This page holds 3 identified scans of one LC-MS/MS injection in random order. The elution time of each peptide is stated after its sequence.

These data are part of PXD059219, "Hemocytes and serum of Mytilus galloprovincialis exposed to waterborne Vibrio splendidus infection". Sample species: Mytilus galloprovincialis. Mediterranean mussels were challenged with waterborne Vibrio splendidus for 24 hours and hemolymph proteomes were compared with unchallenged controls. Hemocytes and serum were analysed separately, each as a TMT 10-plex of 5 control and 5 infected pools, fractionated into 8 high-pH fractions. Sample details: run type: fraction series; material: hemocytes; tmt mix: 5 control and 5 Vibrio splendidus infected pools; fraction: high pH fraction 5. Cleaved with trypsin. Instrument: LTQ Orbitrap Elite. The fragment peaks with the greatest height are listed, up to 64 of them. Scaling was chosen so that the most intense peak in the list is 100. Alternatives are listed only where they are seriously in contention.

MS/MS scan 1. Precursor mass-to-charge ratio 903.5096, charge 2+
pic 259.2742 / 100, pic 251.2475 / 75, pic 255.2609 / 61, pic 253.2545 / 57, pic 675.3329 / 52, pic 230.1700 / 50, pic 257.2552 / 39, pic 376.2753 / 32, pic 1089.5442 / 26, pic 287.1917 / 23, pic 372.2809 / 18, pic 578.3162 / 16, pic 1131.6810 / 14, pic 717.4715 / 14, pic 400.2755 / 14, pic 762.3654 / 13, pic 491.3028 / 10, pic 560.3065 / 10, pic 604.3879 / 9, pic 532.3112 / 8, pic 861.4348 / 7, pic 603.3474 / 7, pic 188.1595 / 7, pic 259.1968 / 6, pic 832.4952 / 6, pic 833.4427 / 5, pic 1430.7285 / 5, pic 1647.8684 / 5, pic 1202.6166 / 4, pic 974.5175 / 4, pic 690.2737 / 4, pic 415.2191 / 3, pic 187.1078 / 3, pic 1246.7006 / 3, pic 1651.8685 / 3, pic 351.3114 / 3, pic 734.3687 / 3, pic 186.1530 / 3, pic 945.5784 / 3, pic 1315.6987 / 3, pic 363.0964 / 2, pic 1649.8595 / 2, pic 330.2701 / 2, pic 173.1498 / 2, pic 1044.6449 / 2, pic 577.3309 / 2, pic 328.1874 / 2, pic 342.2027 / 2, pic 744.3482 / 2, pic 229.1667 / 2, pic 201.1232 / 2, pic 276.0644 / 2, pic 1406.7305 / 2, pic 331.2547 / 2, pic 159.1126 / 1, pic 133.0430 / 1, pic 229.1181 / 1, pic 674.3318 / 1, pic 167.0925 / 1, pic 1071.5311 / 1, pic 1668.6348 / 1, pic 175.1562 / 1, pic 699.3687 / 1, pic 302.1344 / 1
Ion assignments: {"y1 +K(tmt)": 376.2753, "y2 +D": 491.3028, "y3 +L": 604.3879, "y4 +I": 717.4715, "y5 +D": 832.4952, "y6 +L": 945.5784, "y7 +V": 1044.6449, "y8 +S": 1131.6810, "y9 +N(deam)": 1246.7006, "y10 +C(cam)": 1406.7305, "b1 +(tmt)-G": 287.1917, "b2 +I": 400.2755, "b3 +C(cam)": 560.3065, "b4 +N(deam)": 675.3329, "b5 +S": 762.3654, "b6 +V": 861.4348, "b7 +L": 974.5175, "b8 +D": 1089.5442, "b9 +I": 1202.6166, "b10 +L": 1315.6987, "b11 +D": 1430.7285, "b5-H2O": 744.3482, "b8-H2O": 1071.5311, "a1": 259.1968, "a2": 372.2809, "a3": 532.3112, "a5": 734.3687, "a6": 833.4427, "internal N(deam)SV": 302.1344, "internal VLD": 328.1874, "internal LDI": 342.2027, "internal C(cam)N(deam)S": 363.0964, "internal N(deam)SVL": 415.2191, "imm C(cam)": 133.0430, "cleaved tag": 230.1700}
Hits: {"(tmt)-GIC(cam)N(deam)SVLDILDK(tmt)": "firm, 99%"}
Eluted at 173.1 min

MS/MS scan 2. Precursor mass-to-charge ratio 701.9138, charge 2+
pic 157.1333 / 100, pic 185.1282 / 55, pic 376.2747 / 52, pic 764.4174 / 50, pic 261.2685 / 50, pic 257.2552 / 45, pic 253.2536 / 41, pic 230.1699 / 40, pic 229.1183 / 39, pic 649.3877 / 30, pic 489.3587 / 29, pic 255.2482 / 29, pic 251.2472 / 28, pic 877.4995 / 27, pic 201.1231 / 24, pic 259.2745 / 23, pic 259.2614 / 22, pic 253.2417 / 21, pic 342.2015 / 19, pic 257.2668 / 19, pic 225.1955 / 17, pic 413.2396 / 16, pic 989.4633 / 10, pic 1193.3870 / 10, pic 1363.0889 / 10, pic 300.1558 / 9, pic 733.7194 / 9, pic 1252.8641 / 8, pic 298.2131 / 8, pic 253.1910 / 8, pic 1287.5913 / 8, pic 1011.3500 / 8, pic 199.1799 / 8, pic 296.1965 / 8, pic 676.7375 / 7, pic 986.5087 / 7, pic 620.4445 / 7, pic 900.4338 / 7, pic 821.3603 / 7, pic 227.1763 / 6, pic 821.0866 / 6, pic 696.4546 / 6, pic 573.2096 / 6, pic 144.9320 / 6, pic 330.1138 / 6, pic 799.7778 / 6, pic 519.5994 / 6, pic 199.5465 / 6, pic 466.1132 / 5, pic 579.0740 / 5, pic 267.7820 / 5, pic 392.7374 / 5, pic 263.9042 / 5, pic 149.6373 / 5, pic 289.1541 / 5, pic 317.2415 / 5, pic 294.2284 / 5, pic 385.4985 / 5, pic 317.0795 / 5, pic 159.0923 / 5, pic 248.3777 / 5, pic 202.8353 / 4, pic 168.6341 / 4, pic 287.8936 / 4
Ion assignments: {"y1 +K(tmt)": 376.2747, "y2 +I": 489.3587, "y3 +C(cam)": 649.3877, "y4 +D": 764.4174, "y5 +I": 877.4995, "b2 +AI": 185.1282, "b3 +L": 298.2131, "b4 +D": 413.2396, "a2": 157.1333, "internal ILD": 342.2015, "cleaved tag": 230.1699}
Hits: {"AILDLIDC(cam)IK(tmt)": "firm, 99%"}
Eluted at 166.2 min

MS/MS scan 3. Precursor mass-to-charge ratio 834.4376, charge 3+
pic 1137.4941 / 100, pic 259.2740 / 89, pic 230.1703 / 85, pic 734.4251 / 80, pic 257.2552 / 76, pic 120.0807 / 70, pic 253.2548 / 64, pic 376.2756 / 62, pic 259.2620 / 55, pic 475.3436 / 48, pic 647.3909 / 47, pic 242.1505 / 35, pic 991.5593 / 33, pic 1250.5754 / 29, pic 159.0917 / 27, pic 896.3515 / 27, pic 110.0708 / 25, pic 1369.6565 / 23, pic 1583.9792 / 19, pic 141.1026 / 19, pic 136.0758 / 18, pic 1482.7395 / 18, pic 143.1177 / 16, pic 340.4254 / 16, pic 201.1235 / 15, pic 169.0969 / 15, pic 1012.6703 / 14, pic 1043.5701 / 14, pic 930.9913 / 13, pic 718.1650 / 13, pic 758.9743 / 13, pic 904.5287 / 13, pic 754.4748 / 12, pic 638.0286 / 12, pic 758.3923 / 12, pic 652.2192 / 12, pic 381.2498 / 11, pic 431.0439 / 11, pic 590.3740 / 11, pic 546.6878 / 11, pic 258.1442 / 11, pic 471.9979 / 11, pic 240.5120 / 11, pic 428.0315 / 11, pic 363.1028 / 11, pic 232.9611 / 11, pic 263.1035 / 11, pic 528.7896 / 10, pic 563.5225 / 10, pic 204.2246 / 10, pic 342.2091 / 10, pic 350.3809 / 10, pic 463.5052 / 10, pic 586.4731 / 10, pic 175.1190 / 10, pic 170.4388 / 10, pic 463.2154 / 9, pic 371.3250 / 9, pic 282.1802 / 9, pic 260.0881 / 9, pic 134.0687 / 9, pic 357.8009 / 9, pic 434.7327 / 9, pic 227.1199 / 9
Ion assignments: {"y1 +K(tmt)": 376.2756, "y2 +V": 475.3436, "y3 +D": 590.3740, "y4 +G": 647.3909, "y5 +S": 734.4251, "y7 +GL": 904.5287, "y8 +S": 991.5593, "b2 +LQ": 242.1505, "b9": 1137.4941, "b10 +L": 1250.5754, "internal LSG": 258.1442, "internal SGD": 260.0881, "imm F": 120.0807, "cleaved tag": 230.1703}
Hits: {"LQTC(cam)SFRDELFLSGLSGDVK(tmt)": "firm, 99%"}
Eluted at 145.8 min